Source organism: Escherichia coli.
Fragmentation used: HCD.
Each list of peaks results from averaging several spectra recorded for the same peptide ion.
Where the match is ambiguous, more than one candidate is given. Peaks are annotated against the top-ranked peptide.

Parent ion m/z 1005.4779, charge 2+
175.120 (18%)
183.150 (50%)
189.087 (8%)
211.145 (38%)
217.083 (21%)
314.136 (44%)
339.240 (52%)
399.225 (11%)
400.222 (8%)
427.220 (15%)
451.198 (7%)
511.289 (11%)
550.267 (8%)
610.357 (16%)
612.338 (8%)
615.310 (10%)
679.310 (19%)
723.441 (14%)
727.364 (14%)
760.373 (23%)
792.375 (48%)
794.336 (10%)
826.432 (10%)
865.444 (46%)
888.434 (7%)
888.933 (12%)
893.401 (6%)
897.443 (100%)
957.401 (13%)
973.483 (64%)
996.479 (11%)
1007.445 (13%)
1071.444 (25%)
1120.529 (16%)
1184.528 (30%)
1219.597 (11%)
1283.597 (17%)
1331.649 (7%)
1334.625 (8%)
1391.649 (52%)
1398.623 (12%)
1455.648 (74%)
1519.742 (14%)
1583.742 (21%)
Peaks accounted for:
y1: 175.120
y3: 451.198
y4: 550.267
y5: 679.310
y6: 794.336
y7: 957.401
y8: 1071.444
y9: 1184.528
y10: 1283.597
y11: 1398.623
y12: 1455.648
y13: 1583.742
y13++: 792.375
y15++: 897.443
b2: 217.083
b3: 314.136
b4: 427.220
b6: 612.338
b7: 727.364
b8: 826.432
b12: 1331.649
y5-CH4SO: 615.310
y7-CH4SO: 893.401
y8-CH4SO: 1007.445
y9-CH4SO: 1120.529
y10-CH4SO: 1219.597
y11-CH4SO: 1334.625
y12-CH4SO: 1391.649
y13-CH4SO: 1519.742
y13-CH4SO++: 760.373
y15-CH4SO++: 865.444
y15-H2O++: 888.434
y15-NH3++: 888.933
a2: 189.087
a4: 399.225
precursor-CH4SO++: 973.483
precursor-H2O++: 996.479
int PI-CO: 183.150
int PI: 211.145
int PIK: 339.240
int KGDV: 400.222
int PIKGD: 511.289
int PIKGDV: 610.357
Leading candidate: SEPIKGDVLNYDEVM[Oxidation]ER
Posterior probability: 99%
PTMs: oxidation on M15; Intensity explained: 99%; Cleavages seen: 14 of 16; Stretches of unproven order: S1-E2, M15-E16